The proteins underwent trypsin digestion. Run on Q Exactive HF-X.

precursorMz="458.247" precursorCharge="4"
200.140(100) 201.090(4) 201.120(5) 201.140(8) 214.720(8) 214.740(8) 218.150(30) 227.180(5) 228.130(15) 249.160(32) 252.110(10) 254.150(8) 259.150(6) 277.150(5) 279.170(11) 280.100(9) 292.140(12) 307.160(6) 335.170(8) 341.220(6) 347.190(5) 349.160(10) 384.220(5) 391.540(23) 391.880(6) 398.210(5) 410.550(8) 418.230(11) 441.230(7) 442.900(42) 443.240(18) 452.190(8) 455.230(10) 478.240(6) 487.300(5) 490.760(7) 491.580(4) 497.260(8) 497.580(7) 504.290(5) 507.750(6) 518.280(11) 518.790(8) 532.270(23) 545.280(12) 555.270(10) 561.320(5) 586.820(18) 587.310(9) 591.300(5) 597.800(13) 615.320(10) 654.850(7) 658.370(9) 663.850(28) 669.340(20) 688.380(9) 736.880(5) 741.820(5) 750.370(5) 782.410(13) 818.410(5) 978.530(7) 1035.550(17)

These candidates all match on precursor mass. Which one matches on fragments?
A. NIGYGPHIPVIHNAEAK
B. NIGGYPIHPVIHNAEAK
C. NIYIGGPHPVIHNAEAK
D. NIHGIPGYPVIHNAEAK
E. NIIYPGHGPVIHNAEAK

Selected: E, NIIYPGHGPVIHNAEAK. Matched b and y ion counts: 9 for A, 9 for B, 12 for C, 9 for D and 21 for E.

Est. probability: 99%
Peaks accounted for: 200.140: a2; 201.120: y2-NH3; 218.150: y2; 228.130: b2; 252.110: internal HN; 254.150: internal GPV; 292.140: internal PGH; 335.170: y6 2+; 341.220: b3; 347.190: y3; 349.160: internal PGHG; 391.540: y11 3+; 398.210: b7 2+; 410.550: y12 3+; 418.230: y4; 442.900: y13 3+; 452.190: internal HNAE; 497.260: y14 3+; 504.290: b4; 518.280: y10 2+; 532.270: y5; 545.280: internal PGHGPV; 586.820: y11 2+; 615.320: y12 2+; 654.850: y13-H2O 2+; 663.850: y13 2+; 669.340: y6; 736.880: y14-NH3 2+; 782.410: y7; 978.530: y9; 1035.550: y10